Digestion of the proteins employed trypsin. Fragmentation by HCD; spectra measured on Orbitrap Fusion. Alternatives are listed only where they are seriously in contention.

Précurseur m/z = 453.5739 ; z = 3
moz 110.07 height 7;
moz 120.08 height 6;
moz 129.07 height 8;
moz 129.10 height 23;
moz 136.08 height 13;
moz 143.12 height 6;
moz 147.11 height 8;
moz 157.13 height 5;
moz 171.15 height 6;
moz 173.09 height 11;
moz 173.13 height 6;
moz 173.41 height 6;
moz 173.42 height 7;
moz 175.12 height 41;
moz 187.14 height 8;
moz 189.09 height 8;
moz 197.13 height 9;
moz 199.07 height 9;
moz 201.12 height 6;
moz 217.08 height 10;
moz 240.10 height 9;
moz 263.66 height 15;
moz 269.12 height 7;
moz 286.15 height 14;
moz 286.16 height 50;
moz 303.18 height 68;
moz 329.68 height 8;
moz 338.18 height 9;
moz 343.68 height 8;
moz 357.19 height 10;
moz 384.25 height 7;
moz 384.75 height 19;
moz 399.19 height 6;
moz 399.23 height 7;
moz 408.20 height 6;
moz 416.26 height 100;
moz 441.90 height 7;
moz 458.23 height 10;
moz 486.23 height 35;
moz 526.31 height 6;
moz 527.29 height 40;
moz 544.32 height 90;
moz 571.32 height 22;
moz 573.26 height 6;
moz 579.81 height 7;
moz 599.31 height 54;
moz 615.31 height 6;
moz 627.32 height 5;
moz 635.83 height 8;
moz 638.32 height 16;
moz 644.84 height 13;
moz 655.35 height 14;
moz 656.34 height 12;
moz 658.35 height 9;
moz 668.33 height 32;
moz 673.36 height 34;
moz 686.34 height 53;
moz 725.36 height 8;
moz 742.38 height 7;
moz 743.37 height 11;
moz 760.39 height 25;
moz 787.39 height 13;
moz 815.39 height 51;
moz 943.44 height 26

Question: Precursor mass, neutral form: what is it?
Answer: 1357.700 Da, from (m/z − 1.00728) × 3.

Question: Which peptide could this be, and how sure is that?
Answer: AERELSEQIQR
Confidence in the match: high, 99%

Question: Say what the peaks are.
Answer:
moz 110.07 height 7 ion none;
moz 120.08 height 6 ion none;
moz 129.07 height 8 ion none;
moz 129.10 height 23 ion none;
moz 136.08 height 13 ion none;
moz 143.12 height 6 ion none;
moz 147.11 height 8 ion none;
moz 157.13 height 5 ion none;
moz 171.15 height 6 ion none;
moz 173.09 height 11 ion a2+;
moz 173.13 height 6 ion internal LS-CO;
moz 173.41 height 6 ion none;
moz 173.42 height 7 ion none;
moz 175.12 height 41 ion y1+;
moz 187.14 height 8 ion none;
moz 189.09 height 8 ion internal SE-CO;
moz 197.13 height 9 ion none;
moz 199.07 height 9 ion internal SE-H2O;
moz 201.12 height 6 ion internal LS;
moz 217.08 height 10 ion internal SE;
moz 240.10 height 9 ion none;
moz 263.66 height 15 ion none;
moz 269.12 height 7 ion none;
moz 286.15 height 14 ion y2-NH3+;
moz 286.16 height 50 ion none;
moz 303.18 height 68 ion y2+;
moz 329.68 height 8 ion none;
moz 338.18 height 9 ion none;
moz 343.68 height 8 ion b6++;
moz 357.19 height 10 ion b3+;
moz 384.25 height 7 ion none;
moz 384.75 height 19 ion none;
moz 399.19 height 6 ion b7-H2O++;
moz 399.23 height 7 ion y3-NH3+;
moz 408.20 height 6 ion b7++;
moz 416.26 height 100 ion y3+;
moz 441.90 height 7 ion none;
moz 458.23 height 10 ion a4+;
moz 486.23 height 35 ion b4+;
moz 526.31 height 6 ion y4-H2O+;
moz 527.29 height 40 ion y4-NH3+;
moz 544.32 height 90 ion y4+;
moz 571.32 height 22 ion a5+;
moz 573.26 height 6 ion none;
moz 579.81 height 7 ion y9++;
moz 599.31 height 54 ion b5+;
moz 615.31 height 6 ion none;
moz 627.32 height 5 ion none;
moz 635.83 height 8 ion y10-NH3++;
moz 638.32 height 16 ion none;
moz 644.84 height 13 ion none;
moz 655.35 height 14 ion y5-H2O+;
moz 656.34 height 12 ion y5-NH3+;
moz 658.35 height 9 ion a6+;
moz 668.33 height 32 ion b6-H2O+;
moz 673.36 height 34 ion y5+;
moz 686.34 height 53 ion b6+;
moz 725.36 height 8 ion none;
moz 742.38 height 7 ion y6-H2O+;
moz 743.37 height 11 ion y6-NH3+;
moz 760.39 height 25 ion y6+;
moz 787.39 height 13 ion a7+;
moz 815.39 height 51 ion b7+;
moz 943.44 height 26 ion b8+

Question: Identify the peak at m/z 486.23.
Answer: Peak m/z 486.23 -> b4+: the first 4 residues (AERE), charge 1+.

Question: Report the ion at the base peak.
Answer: The peak at m/z 416.26 is assigned to y3+, which represents the last 3 residues (IQR), charge 1+.